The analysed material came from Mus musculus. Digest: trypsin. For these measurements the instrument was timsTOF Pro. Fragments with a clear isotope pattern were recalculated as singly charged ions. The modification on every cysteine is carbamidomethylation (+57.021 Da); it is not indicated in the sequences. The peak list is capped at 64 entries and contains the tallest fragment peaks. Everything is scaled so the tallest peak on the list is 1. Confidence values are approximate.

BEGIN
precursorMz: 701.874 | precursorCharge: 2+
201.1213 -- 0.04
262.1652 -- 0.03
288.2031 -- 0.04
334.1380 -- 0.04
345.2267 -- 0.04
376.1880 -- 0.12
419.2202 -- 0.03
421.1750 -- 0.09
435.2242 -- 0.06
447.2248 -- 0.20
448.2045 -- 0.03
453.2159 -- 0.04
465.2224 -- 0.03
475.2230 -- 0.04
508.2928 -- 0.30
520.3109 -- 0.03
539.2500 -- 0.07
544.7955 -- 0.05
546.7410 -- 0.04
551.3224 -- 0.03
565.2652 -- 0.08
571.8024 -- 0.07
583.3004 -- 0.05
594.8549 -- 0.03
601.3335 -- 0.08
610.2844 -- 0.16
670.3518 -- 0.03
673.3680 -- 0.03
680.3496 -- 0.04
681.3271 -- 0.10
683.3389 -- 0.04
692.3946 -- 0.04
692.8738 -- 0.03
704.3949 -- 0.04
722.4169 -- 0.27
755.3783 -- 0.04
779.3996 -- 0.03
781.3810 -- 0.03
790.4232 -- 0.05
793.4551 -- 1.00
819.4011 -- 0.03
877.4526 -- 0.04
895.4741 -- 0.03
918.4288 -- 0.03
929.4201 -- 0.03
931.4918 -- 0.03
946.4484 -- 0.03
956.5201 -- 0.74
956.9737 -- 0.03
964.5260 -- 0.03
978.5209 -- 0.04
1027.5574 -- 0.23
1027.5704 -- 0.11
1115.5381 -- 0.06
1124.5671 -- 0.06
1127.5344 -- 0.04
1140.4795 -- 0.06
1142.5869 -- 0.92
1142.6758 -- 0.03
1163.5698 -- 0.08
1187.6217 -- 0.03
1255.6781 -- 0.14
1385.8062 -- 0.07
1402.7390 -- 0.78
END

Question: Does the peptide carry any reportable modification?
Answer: Yes. Modification entry: hydroxyisobutyrylation on K7.

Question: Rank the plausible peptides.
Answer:
* FLDAYAK[hydroxyisobutyryl]YGLR, 90%

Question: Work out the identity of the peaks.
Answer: 288.2031 y2 | 345.2267 y3 | 508.2928 y4 | 722.4169 y5 | 793.4551 y6 | 956.5201 y7 | 1027.5574 y8 | 1142.5869 y9 | 571.8024 y9++ | 1255.6781 y10 | 376.1880 b3 | 447.2248 b4 | 610.2844 b5 | 681.3271 b6 | 1115.5381 b9 | 1124.5671 y9-H2O | 877.4526 b7-H2O | 692.8738 precursor-H2O++ | 1402.7390 precursor | 421.1750 internal-DAYA | 435.2242 internal-K[hydroxyisobutyryl]YG